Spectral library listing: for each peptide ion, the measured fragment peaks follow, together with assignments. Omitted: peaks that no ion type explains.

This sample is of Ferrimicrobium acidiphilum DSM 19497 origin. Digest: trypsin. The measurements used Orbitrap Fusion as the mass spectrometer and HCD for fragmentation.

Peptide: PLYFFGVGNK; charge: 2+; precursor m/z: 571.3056
120.081=2 "imm. F"
129.102=6 "y1-H2O"
136.075=4 "imm. Y"
183.148=48 "a2"
211.144=39 "b2"
318.176=11 "y3"
374.207=16 "b3"
417.245=4 "y4"
474.264=16 "y5"
521.276=5 "b4"
621.335=29 "y6"
768.403=36 "y7"
931.466=100 "y8"
1044.547=35 "y9"
Match confidence: confident